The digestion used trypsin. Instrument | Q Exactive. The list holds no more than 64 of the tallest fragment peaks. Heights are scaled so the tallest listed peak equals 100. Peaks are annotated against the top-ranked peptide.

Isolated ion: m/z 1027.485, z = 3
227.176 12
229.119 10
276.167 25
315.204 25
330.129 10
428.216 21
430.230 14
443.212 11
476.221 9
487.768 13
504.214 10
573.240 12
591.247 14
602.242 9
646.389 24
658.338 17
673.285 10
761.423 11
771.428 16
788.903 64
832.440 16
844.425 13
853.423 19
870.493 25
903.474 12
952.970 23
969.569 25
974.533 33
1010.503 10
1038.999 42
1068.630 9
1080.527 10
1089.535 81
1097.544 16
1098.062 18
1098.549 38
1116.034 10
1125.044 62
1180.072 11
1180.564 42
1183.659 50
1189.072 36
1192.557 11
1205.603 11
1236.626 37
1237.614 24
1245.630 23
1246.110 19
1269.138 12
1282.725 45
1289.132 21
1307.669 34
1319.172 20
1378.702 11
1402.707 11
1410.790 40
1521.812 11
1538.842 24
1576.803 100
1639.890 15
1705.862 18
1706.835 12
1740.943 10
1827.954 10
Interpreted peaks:
1576.803,y15
788.903,y15^2
1125.044,y22^2
1038.999,y20^2
1180.564,y23-NH3^2
1236.626,y11
1189.072,y23^2
1307.669,y12
974.533,y9
276.167,y2
646.389,y5
1245.630,y24^2
952.970,y18^2
1289.132,y25^2
853.423,y16^2
1705.862,y16
591.247,b6
487.768,y9^2
844.425,y16-H2O^2
573.240,b6-H2O
1378.702,y13
1180.072,y23-H2O^2
761.423,y6
504.214,b5
1010.503,y19^2
229.119,b2
1116.034,y22-H2O^2
1080.527,y21-H2O^2
476.221,a5
Potential peptides: {"LDSGMSLQATGDAQEPTAAFDAAADKLETR": "99%"}
Matched intensity: 51%
Bonds covered: 17 of 29
Precursor neutral mass: 3079.433 Da
Further peaks fit a co-eluting peptide: ILSTTQQVDVVVLEVDPAK (2+, m/z 1027.57): b2 227.176, y3 315.204, y4 430.230, y6 658.338, y7 771.428, y8 870.493, y9 969.569, y10 1068.630, y11 1183.659, y12 1282.725, y13 1410.790, y14 1538.842, y15 1639.890, y16 1740.943